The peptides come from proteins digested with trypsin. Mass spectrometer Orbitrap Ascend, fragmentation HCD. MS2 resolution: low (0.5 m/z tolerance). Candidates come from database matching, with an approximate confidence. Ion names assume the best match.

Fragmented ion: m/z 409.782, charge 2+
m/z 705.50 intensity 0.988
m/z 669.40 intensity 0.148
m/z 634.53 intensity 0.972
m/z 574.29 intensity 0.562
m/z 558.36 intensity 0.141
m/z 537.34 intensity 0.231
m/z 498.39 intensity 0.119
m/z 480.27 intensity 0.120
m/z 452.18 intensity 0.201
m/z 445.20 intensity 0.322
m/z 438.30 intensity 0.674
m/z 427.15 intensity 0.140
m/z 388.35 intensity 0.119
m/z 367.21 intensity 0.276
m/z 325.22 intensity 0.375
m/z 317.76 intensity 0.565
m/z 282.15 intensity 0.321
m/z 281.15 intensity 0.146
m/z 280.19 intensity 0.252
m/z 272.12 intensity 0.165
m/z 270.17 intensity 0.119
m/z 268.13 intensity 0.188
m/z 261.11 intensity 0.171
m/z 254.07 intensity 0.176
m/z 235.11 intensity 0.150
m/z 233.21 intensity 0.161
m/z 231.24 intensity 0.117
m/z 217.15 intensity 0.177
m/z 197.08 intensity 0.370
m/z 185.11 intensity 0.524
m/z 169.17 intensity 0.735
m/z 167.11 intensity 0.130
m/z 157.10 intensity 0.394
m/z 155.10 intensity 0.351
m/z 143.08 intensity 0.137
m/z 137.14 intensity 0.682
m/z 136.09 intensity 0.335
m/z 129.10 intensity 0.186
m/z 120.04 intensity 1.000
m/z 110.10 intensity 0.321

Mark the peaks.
{"137.14": "y1-18", "155.10": "y1", "157.10": "a2", "167.11": "b2-18", "185.11": "b2", "254.07": "a3", "268.13": "y2", "282.15": "b3", "317.76": "y6^2+", "325.22": "y3", "438.30": "y4", "537.34": "y5", "634.53": "y6", "705.50": "y7"}

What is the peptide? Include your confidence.
IAPVIGLK[+8.0142], almost certain